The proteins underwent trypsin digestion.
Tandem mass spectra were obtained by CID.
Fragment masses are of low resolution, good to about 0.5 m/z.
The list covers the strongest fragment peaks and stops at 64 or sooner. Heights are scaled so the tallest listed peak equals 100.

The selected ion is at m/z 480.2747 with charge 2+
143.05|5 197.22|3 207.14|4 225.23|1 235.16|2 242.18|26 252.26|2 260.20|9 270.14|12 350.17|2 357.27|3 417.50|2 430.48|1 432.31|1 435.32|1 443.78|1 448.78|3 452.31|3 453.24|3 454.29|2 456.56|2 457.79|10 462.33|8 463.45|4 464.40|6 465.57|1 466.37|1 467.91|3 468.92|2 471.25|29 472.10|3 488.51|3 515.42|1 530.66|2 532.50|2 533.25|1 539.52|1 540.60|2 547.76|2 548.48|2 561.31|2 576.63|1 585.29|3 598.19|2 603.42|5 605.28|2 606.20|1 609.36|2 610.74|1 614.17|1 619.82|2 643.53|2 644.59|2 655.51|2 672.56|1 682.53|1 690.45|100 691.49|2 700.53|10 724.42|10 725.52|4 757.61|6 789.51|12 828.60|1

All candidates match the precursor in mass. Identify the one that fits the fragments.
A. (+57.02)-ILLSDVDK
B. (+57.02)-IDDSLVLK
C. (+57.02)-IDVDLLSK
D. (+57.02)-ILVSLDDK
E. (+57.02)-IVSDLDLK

E
The number of matched b and y ions is 1 for A, 5 for B, 1 for C, 1 for D and 10 for E.

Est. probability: 85%
Fragment ions:
143.05,a1
242.18,a2 or y2-H2O
260.20,y2
270.14,b2
488.51,y4
603.42,y5
690.45,y6
691.49,y6 iso1
700.53,b6
789.51,y7